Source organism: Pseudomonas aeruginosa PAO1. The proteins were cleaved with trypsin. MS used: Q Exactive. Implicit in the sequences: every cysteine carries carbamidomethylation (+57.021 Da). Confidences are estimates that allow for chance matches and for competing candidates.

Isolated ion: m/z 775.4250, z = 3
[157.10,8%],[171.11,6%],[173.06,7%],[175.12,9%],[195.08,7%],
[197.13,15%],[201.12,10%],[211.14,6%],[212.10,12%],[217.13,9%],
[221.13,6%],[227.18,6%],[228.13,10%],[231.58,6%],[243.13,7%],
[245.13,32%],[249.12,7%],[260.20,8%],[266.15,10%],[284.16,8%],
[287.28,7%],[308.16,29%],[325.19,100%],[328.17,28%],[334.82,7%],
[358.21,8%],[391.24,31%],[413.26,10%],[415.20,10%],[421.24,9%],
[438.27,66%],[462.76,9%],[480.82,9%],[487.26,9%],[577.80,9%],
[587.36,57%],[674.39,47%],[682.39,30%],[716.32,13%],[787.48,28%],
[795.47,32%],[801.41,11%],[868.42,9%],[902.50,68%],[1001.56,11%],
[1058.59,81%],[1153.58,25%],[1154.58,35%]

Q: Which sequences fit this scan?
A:
#1 NPIIPFIEGDGIGVDISPVMIK, confident

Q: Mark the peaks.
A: internal GV (157.10), internal GI (171.11), internal GD (173.06), b2-NH3 (195.08), internal PV (197.13), internal IS (201.12), internal PI (211.14), b2 (212.10), internal PF-CO (217.13), internal II (227.18), internal GIG (228.13), internal IE (243.13), internal PF (245.13), y2 (260.20), internal SPV-H2O (266.15), internal SPV (284.16), b3-NH3 (308.16), b3 (325.19), internal PVM (328.17), internal IPF (358.21), y3 (391.24), internal SPVM (415.20), b4-NH3 (421.24), b4 (438.27), y5 (587.36), y6 (674.39), b6 (682.39), y7 (787.48), b7 (795.47), y8 (902.50), y9 (1001.56), y10 (1058.59), b11 (1153.58), b11 isotope (1154.58)

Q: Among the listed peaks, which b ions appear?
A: b2, b3, b4, b6, b7 and b11.